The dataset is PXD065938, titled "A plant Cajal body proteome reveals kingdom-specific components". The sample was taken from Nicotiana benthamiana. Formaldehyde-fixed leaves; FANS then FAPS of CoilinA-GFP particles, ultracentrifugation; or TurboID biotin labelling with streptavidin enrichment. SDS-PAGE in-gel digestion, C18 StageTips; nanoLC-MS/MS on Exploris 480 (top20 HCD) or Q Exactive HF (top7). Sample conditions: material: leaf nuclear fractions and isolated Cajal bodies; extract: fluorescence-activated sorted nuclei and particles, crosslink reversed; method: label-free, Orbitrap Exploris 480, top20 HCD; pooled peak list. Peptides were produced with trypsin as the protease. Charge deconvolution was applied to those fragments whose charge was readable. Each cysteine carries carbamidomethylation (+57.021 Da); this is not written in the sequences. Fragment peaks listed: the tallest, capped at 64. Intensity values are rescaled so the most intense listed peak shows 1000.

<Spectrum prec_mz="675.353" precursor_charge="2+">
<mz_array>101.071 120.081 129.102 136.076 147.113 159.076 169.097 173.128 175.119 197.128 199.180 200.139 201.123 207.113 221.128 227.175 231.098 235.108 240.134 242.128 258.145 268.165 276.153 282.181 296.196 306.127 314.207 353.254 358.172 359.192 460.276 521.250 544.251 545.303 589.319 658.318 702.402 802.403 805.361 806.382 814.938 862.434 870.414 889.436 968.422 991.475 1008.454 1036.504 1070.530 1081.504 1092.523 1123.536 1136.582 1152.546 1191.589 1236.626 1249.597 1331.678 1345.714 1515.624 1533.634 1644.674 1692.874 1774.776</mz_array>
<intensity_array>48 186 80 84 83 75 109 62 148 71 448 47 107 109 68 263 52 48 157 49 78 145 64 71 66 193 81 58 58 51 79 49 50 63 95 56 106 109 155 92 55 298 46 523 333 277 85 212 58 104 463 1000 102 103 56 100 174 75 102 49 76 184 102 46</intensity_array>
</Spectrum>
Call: ILSFSEQELQR (90%)
PTMs: none; Formula: C59H96N16O20; Share of listed intensity explained: 38%; Bonds covered: 7 of 10; Observed mass: 1348.691 Da
What each peak is: y1 (175.119); y4 (545.303); y6 (802.403); y7 (889.436); y8 (1036.504); y9 (1123.536); y10 (1236.626); b2 (227.175); b3 (314.207); b3-H2O (296.196); a2 (199.180); immonium Q (101.071); immonium F (120.081)